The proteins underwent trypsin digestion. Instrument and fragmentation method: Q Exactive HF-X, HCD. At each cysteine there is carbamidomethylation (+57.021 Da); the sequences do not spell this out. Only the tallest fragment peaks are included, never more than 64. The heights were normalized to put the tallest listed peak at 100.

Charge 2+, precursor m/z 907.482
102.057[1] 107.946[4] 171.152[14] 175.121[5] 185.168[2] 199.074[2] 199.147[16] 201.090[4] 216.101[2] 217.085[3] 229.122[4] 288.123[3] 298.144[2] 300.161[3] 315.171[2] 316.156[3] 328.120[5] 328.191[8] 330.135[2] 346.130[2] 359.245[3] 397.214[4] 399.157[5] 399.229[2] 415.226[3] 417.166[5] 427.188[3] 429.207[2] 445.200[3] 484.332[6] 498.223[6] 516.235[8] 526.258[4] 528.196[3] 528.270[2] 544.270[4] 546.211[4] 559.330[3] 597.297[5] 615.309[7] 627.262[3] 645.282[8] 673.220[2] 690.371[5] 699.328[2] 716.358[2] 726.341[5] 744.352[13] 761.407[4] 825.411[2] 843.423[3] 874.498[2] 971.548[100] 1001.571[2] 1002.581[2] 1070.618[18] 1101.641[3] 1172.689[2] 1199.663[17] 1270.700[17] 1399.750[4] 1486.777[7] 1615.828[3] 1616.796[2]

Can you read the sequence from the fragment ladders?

Precursor m/z 907.482, charge 2+, neutral mass 1812.949 Da.

Reading the y ions from the C-terminus, with water plus a proton (19.018) as the start:
y1 175.121: +156.103 = R
y3 359.245: +184.124 = a gap that fits A + L/I (order open)
y5 559.330: +200.085 = a gap that fits A + E (order open)
y6 690.371: +131.041 = M
y7 761.407: +71.036 = A
y8 874.498: +113.091 = L/I
y9 971.548: +97.050 = P
y10 1070.618: +99.070 = V
y11 1199.663: +129.045 = E
y12 1270.700: +71.037 = A
y13 1399.750: +129.050 = E
y14 1486.777: +87.027 = S
y15 1615.828: +129.051 = E
Interval from the last y ion to the full peptide (MH+): 198.13 = a mass that would fit V + V

b ions in order from the N-terminus, measured from a proton (1.007):
b2 199.147: +198.140 = a mass that would fit V + V
b3 328.191: +129.044 = E
b4 415.226: +87.035 = S
b5 544.270: +129.044 = E
b6 615.309: +71.039 = A
b7 744.352: +129.043 = E
b8 843.423: +99.071 = V

Combined: <198.140>ESEAEVPLAM<200.085><184.124>R. These steps give only the mass of each gap. I and L are not distinguished.

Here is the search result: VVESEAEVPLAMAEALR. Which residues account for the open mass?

198.140 = VV (calculated 198.137)
200.085 = AE (calculated 200.080)
184.124 = AL (calculated 184.121)
Calculated mass 1812.929 Da; observed 1812.949 Da.

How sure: 0.99
Peaks accounted for:
  971.55 y9
  1070.62 y10
  1270.70 y12
  1199.66 y11
  199.15 b2
  171.15 a2
  744.35 b7
  328.19 b3
  615.31 b6
  1486.78 y14
  597.30 b6-18
  175.12 y1
  328.12 internal ESE-18
  726.34 b7-18
  417.17 internal ESEA
  690.37 y6
  229.12 internal VE
  397.21 b4-18
  526.26 b5-18
  1399.75 y13
  761.41 y7
  544.27 b5
  201.09 internal EA
  559.33 y5
  300.16 internal AEV
  288.12 internal SEA
  359.25 y3
  843.42 b8
  445.20 internal VESE
  1615.83 y15
  415.23 b4
  316.16 internal VES
  217.09 internal ES
  346.13 internal ESE
  298.14 internal VES-18
  199.07 internal ES-18
  874.50 y8
  716.36 a7
  429.21 internal EAEV
  825.41 b8-18
  330.14 internal EAE
  102.06 immonium E